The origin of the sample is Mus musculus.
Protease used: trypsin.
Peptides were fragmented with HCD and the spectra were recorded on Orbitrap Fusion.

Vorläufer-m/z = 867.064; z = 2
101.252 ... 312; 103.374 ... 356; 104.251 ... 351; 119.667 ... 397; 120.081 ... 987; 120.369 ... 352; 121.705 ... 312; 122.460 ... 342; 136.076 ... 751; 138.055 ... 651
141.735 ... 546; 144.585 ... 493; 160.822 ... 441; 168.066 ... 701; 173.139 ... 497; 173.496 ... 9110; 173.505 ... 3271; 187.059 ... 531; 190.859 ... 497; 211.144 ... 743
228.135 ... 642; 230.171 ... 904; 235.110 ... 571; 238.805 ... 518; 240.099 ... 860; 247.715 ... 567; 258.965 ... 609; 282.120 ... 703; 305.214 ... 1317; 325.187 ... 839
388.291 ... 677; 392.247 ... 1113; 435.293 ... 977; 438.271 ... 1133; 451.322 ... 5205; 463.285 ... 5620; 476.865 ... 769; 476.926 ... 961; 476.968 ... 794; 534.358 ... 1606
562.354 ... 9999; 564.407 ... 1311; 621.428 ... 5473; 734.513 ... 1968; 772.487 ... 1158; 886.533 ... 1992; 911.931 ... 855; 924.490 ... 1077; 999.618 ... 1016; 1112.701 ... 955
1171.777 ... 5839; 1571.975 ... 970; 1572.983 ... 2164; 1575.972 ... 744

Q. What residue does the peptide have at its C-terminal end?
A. K = lysine.

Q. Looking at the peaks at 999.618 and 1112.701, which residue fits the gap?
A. The interval measures 113.083 and matches leucine or isoleucine (L/I), residue mass 113.084.

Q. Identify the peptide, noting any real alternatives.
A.
1) (tmtpro)-SAVPLNLIGLK(tmtpro) - 99%

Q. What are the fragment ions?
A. 562.35 b3+; 1171.78 y8+; 463.29 b2+; 621.43 y3+; 451.32 y1+; 886.53 b6+; 734.51 y4+; 534.36 a3+; 305.21 whole tag; 564.41 y2+; 772.49 b5+; 438.27 internal-PLNL; 392.25 b1+; 999.62 b7+; 435.29 a2+; 1112.70 b8+; 325.19 internal-PLN; 211.14 internal-PL; 228.14 internal-LN

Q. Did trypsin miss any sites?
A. None present.

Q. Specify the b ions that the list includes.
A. b1, b2, b3, b5, b6, b7 and b8.